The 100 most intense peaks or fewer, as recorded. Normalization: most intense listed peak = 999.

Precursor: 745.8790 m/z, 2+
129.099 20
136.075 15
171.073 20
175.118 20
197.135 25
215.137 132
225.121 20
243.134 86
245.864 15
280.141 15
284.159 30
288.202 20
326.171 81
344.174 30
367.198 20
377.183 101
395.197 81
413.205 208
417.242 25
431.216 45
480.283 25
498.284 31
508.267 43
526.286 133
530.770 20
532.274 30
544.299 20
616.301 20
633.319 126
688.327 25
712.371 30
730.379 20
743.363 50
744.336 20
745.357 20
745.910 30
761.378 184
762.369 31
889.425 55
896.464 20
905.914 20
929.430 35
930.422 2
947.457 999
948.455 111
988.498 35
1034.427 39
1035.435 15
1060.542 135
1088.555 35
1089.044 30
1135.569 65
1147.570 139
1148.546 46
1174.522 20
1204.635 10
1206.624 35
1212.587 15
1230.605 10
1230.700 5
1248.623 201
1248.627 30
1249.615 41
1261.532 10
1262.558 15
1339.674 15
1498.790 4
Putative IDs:
- EITSIWQTDELR (confidence 99%)
Chemical formula: C65H103N17O23; Monoisotopic mass: 1489.7413 Da; Cleavages seen: 10 of 11; From protein: phosphoenolpyruvate carboxylase (CEY00_Acc28561, A0A2R6PH86); Residues whose order the peaks leave open: E1-I2
Annotated peaks:
mz,ion
175.118,y1
215.137,a2
225.121,b2-H2O
243.134,b2
288.202,y2
326.171,b3-H2O
413.205,b4-H2O
417.242,y3
431.216,b4
526.286,b5-H2O
530.770,y8^2+
532.274,y4
544.299,b5
633.319,y5
712.371,b6-H2O
730.379,b6
743.363,y6-H2O
761.378,y6
930.422,y7-NH3
947.457,y7
948.455,y7 iso1
1060.542,y8
1147.570,y9
1230.605,y10-H2O
1248.623,y10

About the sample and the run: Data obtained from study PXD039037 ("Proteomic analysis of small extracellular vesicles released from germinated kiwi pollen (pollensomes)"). Species: Actinidia chinensis. Extracellular vesicles (pollensomes) were isolated from the medium of kiwi pollen germinated in vitro and profiled by proteomics. The aim was to characterise the vesicle proteome and its markers such as ALIX homolog. Recorded for this sample: material: extracellular vesicles from pollen; treatment: germinated pollen; medium: germination medium (10% sucrose, boric acid, calcium nitrate). The peptides result from digestion with trypsin. Spectra from TripleTOF 6600.